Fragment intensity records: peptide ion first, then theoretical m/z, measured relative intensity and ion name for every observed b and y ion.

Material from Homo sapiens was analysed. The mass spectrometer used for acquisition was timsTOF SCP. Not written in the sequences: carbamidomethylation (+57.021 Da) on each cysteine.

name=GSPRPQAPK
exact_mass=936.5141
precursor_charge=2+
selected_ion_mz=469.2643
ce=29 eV
#m/z, Rel. Int., Annotation
244.166, 13, y2
315.203, 30, y3
398.215, 14, b4
495.267, 14, b5
540.314, 19, y5
623.326, 33, b6
694.363, 100, b7
696.415, 4, y6
791.416, 16, b8
793.468, 50, y7
END

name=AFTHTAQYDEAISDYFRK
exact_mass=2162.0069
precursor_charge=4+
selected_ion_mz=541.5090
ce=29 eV
#m/z, Rel. Int., Annotation
303.214, 40, y2
307.176, 50, y4^2+
315.156, 35, b6^2+
364.690, 74, y5^2+
408.206, 30, y6^2+
450.282, 31, y3
457.219, 42, b4
460.717, 38, b8^2+
464.748, 38, y7^2+
500.267, 41, y8^2+
518.230, 50, b9^2+
558.267, 41, b5
564.788, 44, y9^2+
582.751, 46, b10^2+
613.346, 79, y4
622.301, 100, y10^2+
629.304, 47, b6
703.833, 43, y11^2+
728.373, 30, y5
757.363, 26, b7
803.381, 28, y13^2+
815.405, 96, y6
853.905, 35, y14^2+
928.489, 66, y7
999.526, 23, y8
1035.453, 30, b9
1128.568, 22, y9
1164.496, 8, b10
END

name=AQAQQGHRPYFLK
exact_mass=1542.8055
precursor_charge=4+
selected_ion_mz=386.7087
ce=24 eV
#m/z, Rel. Int., Annotation
260.197, 59, y2
271.140, 92, b3
480.774, 66, y7^2+
509.285, 100, y8^2+
570.329, 37, y4
573.314, 40, y9^2+
637.344, 69, y10^2+
667.381, 58, y5
823.482, 57, y6
END

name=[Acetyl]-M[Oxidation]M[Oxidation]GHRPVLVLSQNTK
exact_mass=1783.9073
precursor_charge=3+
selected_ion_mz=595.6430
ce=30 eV
#m/z, Rel. Int., Annotation
248.160, 65, y2
337.089, 39, b2
392.665, 45, b6^2+
442.199, 45, b7^2+
490.262, 19, y4
498.741, 44, b8^2+
548.276, 32, b9^2+
549.830, 45, y10^2+
577.294, 35, y5
604.818, 28, b10^2+
627.880, 36, y11^2+
687.270, 16, b5
690.378, 63, y6
696.410, 35, y12^2+
712.363, 35, b12^2+
724.920, 41, y13^2+
769.384, 36, b13^2+
789.446, 24, y7
798.438, 100, y14^2+
883.391, 27, b7
902.531, 44, y8
1098.652, 15, y10
END

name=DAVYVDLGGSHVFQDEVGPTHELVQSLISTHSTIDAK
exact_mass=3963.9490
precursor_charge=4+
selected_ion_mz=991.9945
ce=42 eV
#m/z, Rel. Int., Annotation
187.071, 48, b2
286.140, 63, b3
449.203, 66, b4
548.271, 62, b5
634.341, 67, y6
636.843, 100, y12^2+
663.298, 95, b6
776.383, 48, b7
802.373, 78, b15^2+
833.404, 38, b8
866.894, 68, b16^2+
890.425, 35, b9
940.000, 82, y17^2+
959.479, 68, y9
977.457, 58, b10
990.523, 80, y18^2+
1067.561, 61, y20^2+
END

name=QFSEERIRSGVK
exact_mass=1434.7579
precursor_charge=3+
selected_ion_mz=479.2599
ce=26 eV
#m/z, Rel. Int., Annotation
363.166, 20, b3
390.235, 27, y4
408.264, 33, y7^2+
472.785, 41, y8^2+
537.307, 37, y9^2+
546.336, 31, y5
580.823, 100, y10^2+
595.799, 18, b10^2+
621.251, 23, b5
645.333, 46, b11^2+
654.357, 37, y11^2+
659.420, 11, y6
1073.606, 7, y9
END

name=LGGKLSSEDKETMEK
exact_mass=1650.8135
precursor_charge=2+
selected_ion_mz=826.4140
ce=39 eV
#m/z, Rel. Int., Annotation
356.229, 76, b4
407.196, 100, y3
469.313, 70, b5
556.345, 54, b6
637.286, 70, y5
880.408, 57, y7
887.447, 62, b9
END

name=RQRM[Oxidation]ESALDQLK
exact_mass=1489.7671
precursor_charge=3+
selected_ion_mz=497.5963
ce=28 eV
#m/z, Rel. Int., Annotation
388.255, 46, y3
494.753, 39, b8^2+
503.282, 39, y4
552.267, 100, b9^2+
616.296, 65, b10^2+
616.366, 28, y5
672.838, 39, b11^2+
774.436, 63, y7
875.415, 28, b7
END

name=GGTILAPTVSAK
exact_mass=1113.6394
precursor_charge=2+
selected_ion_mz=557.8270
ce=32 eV
#m/z, Rel. Int., Annotation
305.182, 23, y3
329.182, 33, b4
404.250, 24, y4
442.266, 16, b5
505.298, 32, y5
513.303, 34, b6
602.351, 100, y6
673.388, 95, y7
786.472, 41, y8
899.556, 21, y9
END

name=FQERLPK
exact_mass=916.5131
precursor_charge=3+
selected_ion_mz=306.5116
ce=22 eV
#m/z, Rel. Int., Annotation
244.166, 39, y2
357.250, 70, y3
385.730, 100, y6^2+
386.211, 85, b6^2+
513.351, 94, y4
561.278, 76, b4
642.393, 34, y5
770.452, 8, y6
END